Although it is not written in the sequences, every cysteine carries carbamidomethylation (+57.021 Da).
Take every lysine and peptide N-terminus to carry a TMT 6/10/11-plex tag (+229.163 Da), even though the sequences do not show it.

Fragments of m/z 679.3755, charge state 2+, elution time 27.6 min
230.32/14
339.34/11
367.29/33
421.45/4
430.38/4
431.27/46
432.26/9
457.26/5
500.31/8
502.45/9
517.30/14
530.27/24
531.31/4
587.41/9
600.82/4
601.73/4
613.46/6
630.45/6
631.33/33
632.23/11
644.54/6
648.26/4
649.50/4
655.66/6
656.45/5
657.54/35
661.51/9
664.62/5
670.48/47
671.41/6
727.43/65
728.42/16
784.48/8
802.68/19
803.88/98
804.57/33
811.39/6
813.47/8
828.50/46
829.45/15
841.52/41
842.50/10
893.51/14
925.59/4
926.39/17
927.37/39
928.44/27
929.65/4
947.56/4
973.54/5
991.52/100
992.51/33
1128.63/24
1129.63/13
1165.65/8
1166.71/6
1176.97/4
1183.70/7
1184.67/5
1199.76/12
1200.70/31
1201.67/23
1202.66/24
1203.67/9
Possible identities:
1. HYTPLPSASR (prob. 0.99)
Mods: only the fixed ones | Elemental formula: C58[13C]4H97N16[15N]O17 | Theoretical neutral mass: 1356.7353 Da | Precursor mass error: +0.9 ppm | Matched intensity: 49% | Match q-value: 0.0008 | Protein match: Leucine-rich melanocyte differentiation-associated protein (LRMDA, Q9H2I8) | Location: 157-166
Interpreted peaks: 339.34 [a_1] | 367.29 [b_1] | 500.31 [y_5-NH3] | 502.45 [a_2] | 517.30 [y_5] | 530.27 [b_2] | 531.31 [b_2+i] | 630.45 [y_6] | 631.33 [b_3] | 632.23 [b_3+i] | 670.48 [parent-H2O^2] | 727.43 [y_7] | 728.42 [b_4] | 811.39 [y_8-NH3] | 813.47 [a_5] | 828.50 [y_8] | 829.45 [y_8+i] | 841.52 [b_5] | 842.50 [b_5+i] | 973.54 [y_9-H2O] | 991.52 [y_9] | 992.51 [y_9+i] | 1165.65 [b_9-H2O] | 1166.71 [b_9-H2O+i] | 1183.70 [b_9] | 1184.67 [b_9+i]

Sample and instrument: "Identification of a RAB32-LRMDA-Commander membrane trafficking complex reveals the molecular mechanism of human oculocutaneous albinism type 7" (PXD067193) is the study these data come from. In terms of species, the sample is from Homo sapiens. Recorded for this sample: material: GFP-trap pulldown from cultured cells; treatment: GFP-trap pull-down; method: TMT 10plex, high-pH fractionated, SPS-MS3, Proteome Discoverer result file. The digesting enzyme was trypsin. Fragmentation mode: CID. The fragment scans are low resolution (about ±0.5 m/z).